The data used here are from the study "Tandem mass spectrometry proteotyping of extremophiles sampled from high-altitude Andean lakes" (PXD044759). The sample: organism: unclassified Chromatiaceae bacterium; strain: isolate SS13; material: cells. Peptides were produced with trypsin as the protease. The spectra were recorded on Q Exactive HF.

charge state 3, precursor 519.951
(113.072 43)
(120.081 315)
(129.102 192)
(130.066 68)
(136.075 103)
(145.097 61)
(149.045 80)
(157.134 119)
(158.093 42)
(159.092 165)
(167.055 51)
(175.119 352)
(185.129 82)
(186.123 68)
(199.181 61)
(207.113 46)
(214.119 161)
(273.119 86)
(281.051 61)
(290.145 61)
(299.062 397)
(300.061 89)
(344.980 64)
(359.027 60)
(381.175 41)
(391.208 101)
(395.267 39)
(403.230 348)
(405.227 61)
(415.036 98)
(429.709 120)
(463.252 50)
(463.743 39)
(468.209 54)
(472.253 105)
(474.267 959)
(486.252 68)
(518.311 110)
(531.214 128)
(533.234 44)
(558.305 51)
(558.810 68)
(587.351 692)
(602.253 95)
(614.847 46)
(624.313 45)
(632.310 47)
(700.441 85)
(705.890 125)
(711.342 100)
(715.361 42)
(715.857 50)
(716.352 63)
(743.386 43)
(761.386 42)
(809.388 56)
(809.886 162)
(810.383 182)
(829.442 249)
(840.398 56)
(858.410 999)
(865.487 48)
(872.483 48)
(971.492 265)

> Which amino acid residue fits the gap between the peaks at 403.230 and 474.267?
The residue mass of alanine (A) is 71.037, which matches the gap of 71.037.

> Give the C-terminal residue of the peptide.
Residue: arginine (R).

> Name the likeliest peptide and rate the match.
1. FSRPPTGDILAIDR | 99%

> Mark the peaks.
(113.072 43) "?"
(120.081 315) "F immonium"
(129.102 192) "?"
(130.066 68) "?"
(136.075 103) "?"
(145.097 61) "?"
(149.045 80) "?"
(157.134 119) "int(LA-CO)"
(158.093 42) "y1-NH3"
(159.092 165) "?"
(167.055 51) "?"
(175.119 352) "y1"
(185.129 82) "int(LA)"
(186.123 68) "?"
(199.181 61) "?"
(207.113 46) "a2"
(214.119 161) "?"
(273.119 86) "y2-NH3"
(281.051 61) "?"
(290.145 61) "y2"
(299.062 397) "?"
(300.061 89) "?"
(344.980 64) "?"
(359.027 60) "?"
(381.175 41) "?"
(391.208 101) "b3"
(395.267 39) "?"
(403.230 348) "y3"
(405.227 61) "?"
(415.036 98) "?"
(429.709 120) "b8++"
(463.252 50) "?"
(463.743 39) "?"
(468.209 54) "int(PPTGD)"
(472.253 105) "?"
(474.267 959) "y4"
(486.252 68) "b9++"
(518.311 110) "?"
(531.214 128) "?"
(533.234 44) "?"
(558.305 51) "?"
(558.810 68) "?"
(587.351 692) "y5"
(602.253 95) "?"
(614.847 46) "?"
(624.313 45) "?"
(632.310 47) "?"
(700.441 85) "y6"
(705.890 125) "y13++"
(711.342 100) "?"
(715.361 42) "?"
(715.857 50) "?"
(716.352 63) "?"
(743.386 43) "b7"
(761.386 42) "?"
(809.388 56) "?"
(809.886 162) "?"
(810.383 182) "?"
(829.442 249) "?"
(840.398 56) "b8-H2O"
(858.410 999) "b8"
(865.487 48) "?"
(872.483 48) "y8"
(971.492 265) "b9"

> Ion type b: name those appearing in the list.
b3, b7, b8 and b9.